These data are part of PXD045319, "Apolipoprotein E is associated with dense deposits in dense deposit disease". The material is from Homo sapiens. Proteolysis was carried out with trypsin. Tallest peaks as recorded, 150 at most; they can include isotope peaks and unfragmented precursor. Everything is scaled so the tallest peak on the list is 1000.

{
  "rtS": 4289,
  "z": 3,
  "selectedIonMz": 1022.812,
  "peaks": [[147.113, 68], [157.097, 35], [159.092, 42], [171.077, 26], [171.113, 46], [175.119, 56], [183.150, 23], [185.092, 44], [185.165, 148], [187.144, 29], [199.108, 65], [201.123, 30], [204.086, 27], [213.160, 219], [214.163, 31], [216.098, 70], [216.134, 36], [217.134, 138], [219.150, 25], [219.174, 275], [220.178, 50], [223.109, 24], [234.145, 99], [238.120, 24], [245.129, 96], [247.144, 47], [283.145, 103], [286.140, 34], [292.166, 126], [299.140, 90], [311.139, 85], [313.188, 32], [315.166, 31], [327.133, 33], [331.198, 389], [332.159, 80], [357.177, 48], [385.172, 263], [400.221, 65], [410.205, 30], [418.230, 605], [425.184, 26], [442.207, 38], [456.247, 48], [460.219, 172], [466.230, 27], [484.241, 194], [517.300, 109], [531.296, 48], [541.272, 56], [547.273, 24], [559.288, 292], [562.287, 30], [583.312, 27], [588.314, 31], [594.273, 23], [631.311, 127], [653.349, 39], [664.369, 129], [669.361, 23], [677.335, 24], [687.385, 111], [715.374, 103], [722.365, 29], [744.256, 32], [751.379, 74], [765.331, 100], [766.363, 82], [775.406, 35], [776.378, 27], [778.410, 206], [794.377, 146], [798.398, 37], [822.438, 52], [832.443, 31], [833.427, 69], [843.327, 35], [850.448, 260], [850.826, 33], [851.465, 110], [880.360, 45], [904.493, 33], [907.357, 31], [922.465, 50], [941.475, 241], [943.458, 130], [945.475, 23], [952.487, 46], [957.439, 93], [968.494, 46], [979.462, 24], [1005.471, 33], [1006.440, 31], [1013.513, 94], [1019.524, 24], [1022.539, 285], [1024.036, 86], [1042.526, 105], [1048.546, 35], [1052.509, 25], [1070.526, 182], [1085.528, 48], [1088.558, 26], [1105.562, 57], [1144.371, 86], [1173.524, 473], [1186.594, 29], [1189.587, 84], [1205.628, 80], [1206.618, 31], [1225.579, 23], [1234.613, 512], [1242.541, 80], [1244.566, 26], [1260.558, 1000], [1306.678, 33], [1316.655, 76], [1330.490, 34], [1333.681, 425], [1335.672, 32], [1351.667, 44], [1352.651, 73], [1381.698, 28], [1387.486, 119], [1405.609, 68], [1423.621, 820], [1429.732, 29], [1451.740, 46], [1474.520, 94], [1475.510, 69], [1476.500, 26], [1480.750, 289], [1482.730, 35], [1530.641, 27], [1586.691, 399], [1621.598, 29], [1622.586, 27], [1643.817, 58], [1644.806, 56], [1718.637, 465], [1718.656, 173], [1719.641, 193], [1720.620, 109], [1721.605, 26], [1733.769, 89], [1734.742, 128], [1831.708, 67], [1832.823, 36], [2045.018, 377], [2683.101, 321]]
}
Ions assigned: 147.11: y1 +K; 234.15: y2 +S; 331.20: y3 +P; 418.23: y4 +S; 517.30: y5 +V; 664.37: y6 +F; 778.41: y7 +N; 941.48: y8 +Y; 1070.53: y9 +E; 1173.52: y10 +C; 1260.56: y11 +S; 1423.62: y12 +Y; 1586.69: y13 +Y; 1733.77: y14 +F; 1832.82: y15 +V; 292.17: b2 +YK; 751.38: b6; 850.45: b7 +V; 1048.55: b9 +PT; 1105.56: b10 +G; 1234.61: b11 +E; 1333.68: b12 +V; 1480.75: b13 +F; 1643.82: b14 +Y; 216.13: y2-18; 313.19: y3-18; 157.10: y3-18^2; 400.22: y4-18; 1052.51: y9-18; 1242.54: y11-18; 1405.61: y12-18; 832.44: b7-18; 833.43: b7-17; 1316.66: b12-17; 1206.62: a11; 171.11: int(PT-28); 185.09: int(SP); 199.11: int(PT); 216.10: int(SQ); 217.13: int(PF-28); 219.15: int(VF-28); 245.13: int(PF); 247.14: int(VF); 283.15: int(FY-28); 286.14: int(GEV); 299.14: int(YY-28); 311.14: int(FY); 315.17: int(SQV); 327.13: int(YY); 332.16: int(PFS); 385.17: int(PTGE); 410.21: int(VFY); 425.18: int(YNF); 460.22: int(PFSQ); 484.24: int(PTGEV); 559.29: int(PFSQV); 631.31: int(PTGEVF)
Potential peptides: {"YKPFSQVPTGEVFYYSCEYNFVSPSK": "99%"}
PTMs: none
Share of listed intensity explained: 58%
Cleavages seen: 20 of 25
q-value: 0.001